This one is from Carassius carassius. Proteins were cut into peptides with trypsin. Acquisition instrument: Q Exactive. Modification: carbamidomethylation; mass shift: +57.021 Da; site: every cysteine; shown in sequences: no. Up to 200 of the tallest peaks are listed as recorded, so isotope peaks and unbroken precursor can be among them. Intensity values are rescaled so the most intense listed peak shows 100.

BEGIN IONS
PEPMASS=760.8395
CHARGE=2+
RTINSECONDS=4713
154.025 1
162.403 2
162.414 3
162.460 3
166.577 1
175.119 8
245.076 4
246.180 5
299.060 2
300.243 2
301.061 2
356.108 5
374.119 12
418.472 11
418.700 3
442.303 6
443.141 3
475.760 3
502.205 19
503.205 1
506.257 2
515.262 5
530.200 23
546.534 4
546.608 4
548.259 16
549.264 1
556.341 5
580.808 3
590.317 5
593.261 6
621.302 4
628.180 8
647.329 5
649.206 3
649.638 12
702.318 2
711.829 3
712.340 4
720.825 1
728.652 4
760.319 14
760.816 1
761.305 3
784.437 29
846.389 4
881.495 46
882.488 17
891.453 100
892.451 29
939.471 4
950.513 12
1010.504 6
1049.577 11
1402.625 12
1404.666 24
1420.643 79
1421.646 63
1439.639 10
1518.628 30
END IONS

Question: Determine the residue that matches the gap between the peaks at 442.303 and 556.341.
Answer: For a gap of 114.038, the match is asparagine (N), with residue mass 114.043.

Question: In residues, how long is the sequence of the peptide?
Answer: The peptide has 13 residues.

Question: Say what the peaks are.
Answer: 245.08 (b2), 246.18 (y2), 356.11 (b3-H2O), 374.12 (b3), 442.30 (y4), 475.76 (y9-H3PO4 2+), 556.34 (y5), 647.33 (y12-H3PO4 2+), 784.44 (y7), 881.50 (y8), 950.51 (y9-H3PO4), 1049.58 (y10-H3PO4)

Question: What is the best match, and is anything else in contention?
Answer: EDEVS[Phospho]PPMNPVVK 99%

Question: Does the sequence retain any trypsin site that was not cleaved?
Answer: Count: 0.

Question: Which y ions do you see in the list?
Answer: y2, y4, y5, y7 and y8.

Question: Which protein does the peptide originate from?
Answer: cAMP-dependent protein kinase type I-alpha regulatory subunit (LOC113042675, A0A6P6JBE1, Carassius auratus), residues 78 to 90; it is shared, with other genes numbering 3.